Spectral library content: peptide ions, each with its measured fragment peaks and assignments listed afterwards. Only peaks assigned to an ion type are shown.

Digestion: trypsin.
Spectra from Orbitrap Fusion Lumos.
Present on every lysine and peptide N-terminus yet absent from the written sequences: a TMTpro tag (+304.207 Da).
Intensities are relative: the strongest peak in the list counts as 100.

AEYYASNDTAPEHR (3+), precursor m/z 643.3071
136.08 | 53.0% (imm Y)
175.12 | 11.0% (y1)
202.08 | 3.3% (internal SN)
269.64 | 9.6% (y4^2+)
312.18 | 23.6% (y2)
317.11 | 4.1% (internal SND)
376.25 | 8.2% (b1)
441.22 | 5.1% (y3)
477.30 | 4.1% (a2)
505.29 | 54.4% (b2)
521.24 | 7.4% (y4-17)
538.27 | 48.2% (y4)
609.31 | 21.1% (y5)
640.36 | 11.4% (a3)
650.34 | 3.5% (b3-18)
668.36 | 100.0% (b3)
710.36 | 32.1% (y6)
803.42 | 10.7% (a4)
807.38 | 3.1% (y7-18)
825.38 | 14.7% (y7)
831.42 | 38.8% (b4)
902.46 | 18.0% (b5)
922.40 | 4.5% (y8-17)
939.43 | 11.4% (y8)
989.49 | 3.1% (b6)
1009.44 | 7.1% (y9-17)
1026.46 | 20.3% (y9)
1080.47 | 5.5% (y10-17)
1097.49 | 6.5% (y10)
Certainty: near certain, 99%

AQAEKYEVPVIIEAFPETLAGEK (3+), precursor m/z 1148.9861
305.21 | 7.1% (intact tag)
328.15 | 9.7% (internal PET)
376.25 | 7.8% (b1)
451.32 | 22.9% (y1)
574.82 | 7.2% (y8^2+)
637.38 | 32.0% (y3)
650.38 | 9.1% (b6^2+)
708.42 | 27.4% (y4)
714.90 | 48.4% (b7^2+)
764.43 | 100.0% (b8^2+)
812.96 | 8.9% (b9^2+)
862.49 | 62.8% (b10^2+)
919.03 | 38.4% (b11^2+)
922.55 | 11.8% (y6)
975.58 | 15.4% (b12^2+)
1040.09 | 24.6% (b13^2+)
1051.59 | 8.3% (y7)
1075.61 | 10.8% (b14^2+)
1076.12 | 25.9% (b14^2+ M+1)
1130.64 | 6.4% (y8-18)
1295.71 | 13.5% (y9)
1366.75 | 7.7% (y10)
1428.79 | 15.8% (b7)
1527.86 | 29.5% (b8)
Certainty: near certain, 99%

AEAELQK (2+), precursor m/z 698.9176
305.21 | 34.9% (intact tag)
348.26 | 17.0% (a1)
376.25 | 44.8% (b1)
451.32 | 65.2% (y1)
477.30 | 8.3% (a2)
505.29 | 54.1% (b2)
548.33 | 5.7% (a3)
562.35 | 12.4% (y2-17)
576.33 | 36.1% (b3)
579.38 | 49.0% (y2)
677.37 | 12.9% (a4)
689.91 | 10.0% (precursor-18^2+)
690.40 | 11.4% (precursor-17^2+)
692.46 | 55.2% (y3)
705.37 | 100.0% (b4)
790.46 | 10.0% (a5)
803.49 | 5.6% (y4-18)
818.46 | 67.5% (b5)
821.50 | 20.3% (y4)
892.54 | 32.7% (y5)
918.52 | 7.8% (a6)
946.52 | 58.1% (b6)
1021.58 | 28.8% (y6)
Certainty: near certain, 99%